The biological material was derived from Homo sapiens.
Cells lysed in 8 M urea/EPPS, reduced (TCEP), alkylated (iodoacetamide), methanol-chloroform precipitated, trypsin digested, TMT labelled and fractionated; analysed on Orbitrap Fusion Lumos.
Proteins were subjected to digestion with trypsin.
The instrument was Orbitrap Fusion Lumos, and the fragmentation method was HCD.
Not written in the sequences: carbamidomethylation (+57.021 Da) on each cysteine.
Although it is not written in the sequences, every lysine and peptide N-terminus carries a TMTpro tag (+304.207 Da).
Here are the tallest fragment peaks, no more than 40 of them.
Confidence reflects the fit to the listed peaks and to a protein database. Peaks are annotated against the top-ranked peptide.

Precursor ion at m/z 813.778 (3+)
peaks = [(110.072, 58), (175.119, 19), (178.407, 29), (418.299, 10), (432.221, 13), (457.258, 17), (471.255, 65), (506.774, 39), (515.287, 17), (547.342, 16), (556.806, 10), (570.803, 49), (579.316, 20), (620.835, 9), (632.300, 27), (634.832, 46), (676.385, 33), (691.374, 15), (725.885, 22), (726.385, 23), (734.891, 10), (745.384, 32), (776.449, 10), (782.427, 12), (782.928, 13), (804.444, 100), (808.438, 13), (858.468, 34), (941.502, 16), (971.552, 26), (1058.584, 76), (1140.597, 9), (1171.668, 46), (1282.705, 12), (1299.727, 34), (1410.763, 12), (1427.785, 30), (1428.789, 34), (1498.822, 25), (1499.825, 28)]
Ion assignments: 110.072 -> imm(H) | 175.119 -> y_1 | 418.299 -> b_1 | 432.221 -> y_3 | 471.255 -> b_5(2+) | 506.774 -> b_6(2+) | 547.342 -> b_2 | 570.803 -> b_7(2+) | 632.300 -> y_5 | 634.832 -> b_8(2+) | 676.385 -> b_3 | 691.374 -> b_9(2+) | 725.885 -> b_10-18(2+) | 726.385 -> b_10-18(2+) 13C | 734.891 -> b_10(2+) | 745.384 -> y_6 | 776.449 -> a_4 | 782.427 -> b_11-18(2+) | 782.928 -> b_11-18(2+) 13C | 804.444 -> b_4 | 858.468 -> y_7 | 941.502 -> b_5 | 971.552 -> y_8 | 1058.584 -> y_9 | 1140.597 -> b_7 | 1171.668 -> y_10 | 1282.705 -> y_11-17 | 1299.727 -> y_11 | 1410.763 -> y_12-17 | 1427.785 -> y_12 | 1428.789 -> y_12 13C | 1498.822 -> y_13 | 1499.825 -> y_13 13C
Sequence: LEEQHAQQLSLLIAEQER
Estimated confidence: 99%
Close rivals: none in contention
Mods: only the fixed ones
Theoretical neutral mass: 2438.3090 Da
Matched intensity: 90%
Bonds covered: 15 of 17
Protein match: Centriolar coiled-coil protein of 110 kDa (CCP110, O43303)
Position in protein: 659-676
Precursor neutral mass: 2438.312 Da